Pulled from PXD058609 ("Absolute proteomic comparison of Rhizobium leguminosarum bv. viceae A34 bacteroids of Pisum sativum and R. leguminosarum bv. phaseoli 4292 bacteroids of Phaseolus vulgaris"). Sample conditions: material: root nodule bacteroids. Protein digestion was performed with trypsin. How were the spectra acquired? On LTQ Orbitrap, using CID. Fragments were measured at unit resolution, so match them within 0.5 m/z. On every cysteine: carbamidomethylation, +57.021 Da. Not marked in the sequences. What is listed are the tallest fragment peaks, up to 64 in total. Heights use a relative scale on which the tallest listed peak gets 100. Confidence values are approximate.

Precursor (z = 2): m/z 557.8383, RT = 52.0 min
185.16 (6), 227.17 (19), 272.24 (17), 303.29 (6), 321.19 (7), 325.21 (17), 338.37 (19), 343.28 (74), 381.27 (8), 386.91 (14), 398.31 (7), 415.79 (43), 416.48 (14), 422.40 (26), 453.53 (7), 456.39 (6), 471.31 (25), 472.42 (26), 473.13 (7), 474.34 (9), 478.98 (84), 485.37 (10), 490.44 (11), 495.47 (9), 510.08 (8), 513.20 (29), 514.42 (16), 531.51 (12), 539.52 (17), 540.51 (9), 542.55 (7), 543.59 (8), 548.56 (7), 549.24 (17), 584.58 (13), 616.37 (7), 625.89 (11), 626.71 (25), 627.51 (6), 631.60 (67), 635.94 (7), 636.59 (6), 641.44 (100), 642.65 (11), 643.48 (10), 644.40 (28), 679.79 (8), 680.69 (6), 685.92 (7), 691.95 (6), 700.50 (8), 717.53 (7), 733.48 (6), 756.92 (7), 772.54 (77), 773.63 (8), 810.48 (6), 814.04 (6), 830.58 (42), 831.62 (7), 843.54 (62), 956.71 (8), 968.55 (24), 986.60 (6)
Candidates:
#1 SALAMGLKPVK, probability 99%
Modifications: none
Monoisotopic mass: 1113.6580 Da
Error: +3.6 ppm
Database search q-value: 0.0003
Order taken from the database: S1-A2, K8-V10
Identified fragments:
mz,ion
641.44,y_6
478.98,y_9^2
772.54,y_7
343.28,y_3 or b_4
843.54,y_8
644.40,b_7
422.40,y_8^2
471.31,y_4
968.55,b_10
272.24,b_3
325.21,b_4-H2O
386.91,y_7^2 or b_8^2
584.58,y_5
474.34,b_5
773.63,y_7 M+1
956.71,y_9
616.37,a_7
321.19,y_6^2
456.39,b_5-H2O